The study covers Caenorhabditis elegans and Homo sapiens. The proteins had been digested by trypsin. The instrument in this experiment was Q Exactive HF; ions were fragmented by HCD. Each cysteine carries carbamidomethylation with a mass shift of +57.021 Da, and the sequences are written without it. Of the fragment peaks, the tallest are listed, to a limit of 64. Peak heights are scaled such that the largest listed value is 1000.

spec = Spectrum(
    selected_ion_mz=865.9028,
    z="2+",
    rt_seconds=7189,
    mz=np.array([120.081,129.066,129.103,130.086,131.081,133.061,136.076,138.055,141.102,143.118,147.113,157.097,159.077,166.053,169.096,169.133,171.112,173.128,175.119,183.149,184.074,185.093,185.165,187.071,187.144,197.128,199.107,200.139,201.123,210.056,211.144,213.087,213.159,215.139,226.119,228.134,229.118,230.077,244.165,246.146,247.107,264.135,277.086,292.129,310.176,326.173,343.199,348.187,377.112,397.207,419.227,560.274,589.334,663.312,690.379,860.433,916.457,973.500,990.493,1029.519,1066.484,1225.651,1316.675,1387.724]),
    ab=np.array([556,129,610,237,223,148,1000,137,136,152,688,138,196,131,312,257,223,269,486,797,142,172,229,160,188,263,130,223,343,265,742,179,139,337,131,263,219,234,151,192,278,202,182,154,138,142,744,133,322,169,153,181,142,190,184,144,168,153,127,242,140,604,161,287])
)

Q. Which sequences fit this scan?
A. NDM[Oxidation]EPVLENLYSYK 0.99

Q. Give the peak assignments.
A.
y1: 147.113
y2: 310.176
y3: 397.207
y4: 560.274
y7: 916.457
y8: 1029.519
y10: 1225.651
b2: 230.077
b3: 377.112
y1-H2O: 129.103
y1-NH3: 130.086
EPV internal: 326.173
imm. Y: 136.076

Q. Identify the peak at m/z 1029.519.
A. Ion y8 is the peak at m/z 1029.519: the last 8 residues (LENLYSYK), charge 1+.